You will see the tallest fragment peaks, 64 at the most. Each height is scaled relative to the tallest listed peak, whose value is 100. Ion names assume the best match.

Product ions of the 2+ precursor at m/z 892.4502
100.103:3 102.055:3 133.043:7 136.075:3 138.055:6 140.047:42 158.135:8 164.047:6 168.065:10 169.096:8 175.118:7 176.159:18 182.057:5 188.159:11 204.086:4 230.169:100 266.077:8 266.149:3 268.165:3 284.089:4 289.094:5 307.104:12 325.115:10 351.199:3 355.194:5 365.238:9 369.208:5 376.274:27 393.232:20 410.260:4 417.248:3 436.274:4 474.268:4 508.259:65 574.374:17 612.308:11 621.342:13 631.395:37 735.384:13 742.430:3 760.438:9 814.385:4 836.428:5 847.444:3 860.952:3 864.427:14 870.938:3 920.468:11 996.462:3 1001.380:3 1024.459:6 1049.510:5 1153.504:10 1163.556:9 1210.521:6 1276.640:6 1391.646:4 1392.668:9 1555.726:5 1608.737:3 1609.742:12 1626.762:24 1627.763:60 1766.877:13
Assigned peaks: 102.055 immonium E, 133.043 immonium C(cam), 136.075 immonium Y, 230.169 cleaved tag, 365.238 a1, 376.274 y1, 393.232 b1, 508.259 b2, 574.374 y3, 621.342 b3, 631.395 y4, 735.384 b4, 742.430 y5-H2O, 760.438 y5, 836.428 a5, 864.427 b5, 920.468 y6, 996.462 a6, 1024.459 b6, 1049.510 y7, 1153.504 b7, 1163.556 y8, 1210.521 b8, 1276.640 y9
Call: (tmt)-YDINEC(cam)EGPTK(tmt)
P(correct): 99%
Alternative assignments: none found
Modifications: a TMT 6/10/11-plex tag on the N-terminus, carbamidomethylation on C6 and a TMT 6/10/11-plex tag on K11 | Explained intensity: 53% | Bonds covered: 9 of 10 | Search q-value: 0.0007 | Protein: Uncharacterized protein (NEMVEDRAFT_v1g212, A7SBZ1)

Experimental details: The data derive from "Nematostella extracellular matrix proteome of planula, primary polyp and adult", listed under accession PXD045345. Species of origin: Nematostella vectensis. Digestion was done with trypsin. Spectra were acquired on Q Exactive.